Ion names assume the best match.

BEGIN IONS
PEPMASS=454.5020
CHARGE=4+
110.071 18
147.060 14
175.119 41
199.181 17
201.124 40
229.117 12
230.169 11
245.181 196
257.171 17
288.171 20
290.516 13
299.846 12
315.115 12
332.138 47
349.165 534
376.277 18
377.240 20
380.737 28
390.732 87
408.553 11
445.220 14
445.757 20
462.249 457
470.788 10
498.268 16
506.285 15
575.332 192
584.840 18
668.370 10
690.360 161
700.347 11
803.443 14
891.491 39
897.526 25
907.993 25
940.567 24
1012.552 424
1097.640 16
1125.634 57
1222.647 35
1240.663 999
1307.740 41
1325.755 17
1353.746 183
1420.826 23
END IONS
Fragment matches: 175.119: y1 +R, 349.165: y2 +C[Propionamide], 462.249: y3 +I, 575.332: y4 +L, 288.171: y4²⁺, 690.360: y5 +D, 803.443: y6 +L, 377.240: b1 +[TMT6plex]-F, 380.737: b4²⁺ +LNR, 897.526: b5 +H, 299.846: b5³⁺, 1012.552: b6 +D, 1125.634: b7 +L, 1240.663: b8 +D, 1353.746: b9 +L, 332.138: y2-NH3, 445.220: y3-NH3, 498.268: b6-NH3²⁺, 1222.647: b8-H2O, 668.370: b9-H2O²⁺, 1097.640: a7, 1325.755: a9, 907.993: precursor²⁺, 201.124: internal DL-CO, 229.117: internal DL, 110.071: imm. H, 230.169: cleaved tag
Candidate peptides:
- [TMT6plex]-FLNRHDLDLIC[Propionamide]R | 99%
Elemental formula: C77[13C]4H132N23[15N]O21S; Calculated mass: 1813.9824 Da; Mass error: -1.9 ppm; Cleavages seen: 9 of 11; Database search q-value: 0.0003; From protein: Serine/threonine-protein phosphatase PP1-beta catalytic subunit (Ppp1cb, P62141); Location: 234-245; Precursor neutral mass: 1813.979 Da

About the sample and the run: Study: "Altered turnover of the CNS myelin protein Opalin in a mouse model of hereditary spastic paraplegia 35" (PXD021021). Organism: Mus musculus. The sample: material: brain myelin; mixed conditions: wild type and FA2H knockout at 6, 13 and 17 months. Digestion protease: trypsin. What were the spectra measured on? LTQ Orbitrap Velos. The software merged each recognised isotope cluster into one peak at charge 1.